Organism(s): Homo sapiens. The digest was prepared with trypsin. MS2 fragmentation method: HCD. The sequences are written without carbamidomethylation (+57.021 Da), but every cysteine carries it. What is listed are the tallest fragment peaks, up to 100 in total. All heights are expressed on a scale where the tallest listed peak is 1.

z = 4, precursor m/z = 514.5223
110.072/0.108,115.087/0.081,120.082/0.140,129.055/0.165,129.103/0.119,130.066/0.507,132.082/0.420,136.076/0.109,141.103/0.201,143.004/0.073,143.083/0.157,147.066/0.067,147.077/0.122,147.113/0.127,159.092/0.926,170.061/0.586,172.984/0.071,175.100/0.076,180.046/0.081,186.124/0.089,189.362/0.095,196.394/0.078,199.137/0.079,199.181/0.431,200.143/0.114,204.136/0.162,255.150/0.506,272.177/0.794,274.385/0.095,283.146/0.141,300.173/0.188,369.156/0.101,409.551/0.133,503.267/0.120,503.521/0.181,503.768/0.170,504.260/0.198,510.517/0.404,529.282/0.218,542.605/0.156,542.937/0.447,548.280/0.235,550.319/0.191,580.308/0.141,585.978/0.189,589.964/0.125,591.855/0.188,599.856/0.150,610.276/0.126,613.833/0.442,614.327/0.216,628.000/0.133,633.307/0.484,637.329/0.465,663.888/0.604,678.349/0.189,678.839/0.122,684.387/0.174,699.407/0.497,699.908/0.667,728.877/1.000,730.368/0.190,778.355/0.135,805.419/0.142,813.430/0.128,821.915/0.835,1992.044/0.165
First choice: WLLWTEHQYRLPPMGK
Reliability: confident
Mass error: +2.0 ppm; Protein: SAM pointed domain-containing Ets transcription factor (SPDEF, O95238); Protein's organism: Homo sapiens; Observed mass: 2054.060 Da; Order taken from the database: W1-L2, H7-L11, P12-M14
Peaks accounted for: imm. H 110.072 | y1-H2O+ 129.103 | imm. Y 136.076 | y1+ 147.113 | imm. W 159.092 | y2-H2O+ 186.124 | y2+ 204.136 | a2+ 272.177 | b2+ 300.173 | y10+++ 409.551 | y5+ 529.282 | y13+++ 548.280 | y14+++ 585.978 | y10++ 613.833 | y11++ 678.349 | y12++ 728.877 | y13++ 821.915